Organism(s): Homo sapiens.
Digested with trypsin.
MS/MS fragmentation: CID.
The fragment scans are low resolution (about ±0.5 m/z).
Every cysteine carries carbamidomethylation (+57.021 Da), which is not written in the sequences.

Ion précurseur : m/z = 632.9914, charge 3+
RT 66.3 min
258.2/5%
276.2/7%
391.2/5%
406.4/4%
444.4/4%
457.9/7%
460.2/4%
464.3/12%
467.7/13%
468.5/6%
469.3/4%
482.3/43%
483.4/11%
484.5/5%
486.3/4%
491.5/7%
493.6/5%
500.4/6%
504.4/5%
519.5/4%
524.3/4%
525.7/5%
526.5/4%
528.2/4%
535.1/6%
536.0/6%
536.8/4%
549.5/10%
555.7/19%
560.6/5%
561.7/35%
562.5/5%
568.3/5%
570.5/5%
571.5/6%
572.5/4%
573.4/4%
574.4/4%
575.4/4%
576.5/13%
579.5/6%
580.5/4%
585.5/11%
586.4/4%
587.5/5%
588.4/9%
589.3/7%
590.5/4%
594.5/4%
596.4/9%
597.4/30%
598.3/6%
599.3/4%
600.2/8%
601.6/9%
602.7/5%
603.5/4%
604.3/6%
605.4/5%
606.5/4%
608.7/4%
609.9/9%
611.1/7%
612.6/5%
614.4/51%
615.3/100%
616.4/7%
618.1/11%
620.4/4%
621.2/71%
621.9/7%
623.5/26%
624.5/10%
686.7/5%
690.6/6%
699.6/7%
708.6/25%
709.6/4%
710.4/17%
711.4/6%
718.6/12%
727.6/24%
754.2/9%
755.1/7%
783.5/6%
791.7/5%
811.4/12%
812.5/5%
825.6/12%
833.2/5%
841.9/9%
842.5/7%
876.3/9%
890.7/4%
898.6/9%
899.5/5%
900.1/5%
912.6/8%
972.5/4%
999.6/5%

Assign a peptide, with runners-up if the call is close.
VDTKPLEESSTLDPHTK (almost certain)

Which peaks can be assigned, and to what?
y4-18 = 464.3; y4 = 482.3; y4 iso1 = 483.4; y15(3+) = 561.7; b11-18(2+) = 585.5; y5 = 597.4; y5 iso1 = 598.3; y16(3+) = 600.2; b13(2+) = 708.6; y6 = 710.4; y6 iso1 = 711.4; y13-18(2+) = 718.6; y13(2+) = 727.6; b7 = 783.5; y7 = 811.4; y7 iso1 = 812.5; b15(2+) = 825.6; y15(2+) = 841.9; b16(2+) = 876.3; y8 = 898.6; b8 = 912.6; b9 = 999.6

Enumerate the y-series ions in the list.
y4, y5, y6, y7, y8, y13, y15 and y16.

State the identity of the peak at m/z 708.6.
m/z 708.6 is identified as b13(2+), representing the first 13 residues (VDTKPLEESSTLD), charge 2+.

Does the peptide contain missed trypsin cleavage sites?
No, none.

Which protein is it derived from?
Nidogen-2 (NID2, Q14112), residues 350 to 366.